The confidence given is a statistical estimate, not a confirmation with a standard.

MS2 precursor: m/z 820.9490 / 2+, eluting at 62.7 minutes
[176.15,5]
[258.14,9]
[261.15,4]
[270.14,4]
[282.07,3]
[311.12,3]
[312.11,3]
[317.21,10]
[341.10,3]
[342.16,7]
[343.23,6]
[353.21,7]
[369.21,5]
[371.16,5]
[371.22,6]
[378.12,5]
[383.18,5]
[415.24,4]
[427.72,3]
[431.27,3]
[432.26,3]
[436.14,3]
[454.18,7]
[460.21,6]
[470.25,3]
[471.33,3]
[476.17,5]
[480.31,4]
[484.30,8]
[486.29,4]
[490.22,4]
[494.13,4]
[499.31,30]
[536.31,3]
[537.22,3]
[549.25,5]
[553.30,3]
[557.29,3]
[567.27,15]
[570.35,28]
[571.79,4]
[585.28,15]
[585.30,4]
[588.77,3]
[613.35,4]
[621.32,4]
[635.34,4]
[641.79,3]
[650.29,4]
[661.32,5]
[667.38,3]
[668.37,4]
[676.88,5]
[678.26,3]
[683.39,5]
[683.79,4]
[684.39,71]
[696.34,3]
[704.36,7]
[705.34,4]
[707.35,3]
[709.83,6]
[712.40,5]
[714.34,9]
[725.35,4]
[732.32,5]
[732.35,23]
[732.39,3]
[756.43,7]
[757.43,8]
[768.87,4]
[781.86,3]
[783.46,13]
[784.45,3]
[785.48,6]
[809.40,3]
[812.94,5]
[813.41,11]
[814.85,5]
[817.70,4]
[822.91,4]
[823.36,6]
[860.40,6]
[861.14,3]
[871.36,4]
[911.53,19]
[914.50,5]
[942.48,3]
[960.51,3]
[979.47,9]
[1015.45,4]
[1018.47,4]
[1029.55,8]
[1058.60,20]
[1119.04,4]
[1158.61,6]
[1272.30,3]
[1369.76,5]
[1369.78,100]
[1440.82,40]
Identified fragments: 499.31 -> y5, 570.35 -> y6 +A, 756.43 -> y7 +W, 914.50 -> y9 +GT, 258.14 -> b3 +TVG, 371.22 -> b4 +L, 484.30 -> b5 +I, 613.35 -> b6 +E, 683.39 -> y13-H2O^2+, 353.21 -> b4-H2O, 343.23 -> a4
Proposed peptides: {"TVGLIENGTWAPLAAK": 0.90}
PTMs: none | Formula: C75H121N19O22 | Monoisotopic mass: 1639.8934 Da | Error: -6.0 ppm | Bonds covered: 8 of 15 | Order not fixed by the main ion series: T1-G3, G8-T9, P12-K16
Probable second peptide in the scan: SDAPTLFQVNGPVGLK, 2+, precursor 821.94. Ions: 317.21 -> y3, 585.28 -> b6, 684.39 -> y7, 783.46 -> y8, 860.40 -> b8, 1369.78 -> y13

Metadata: Digested with trypsin.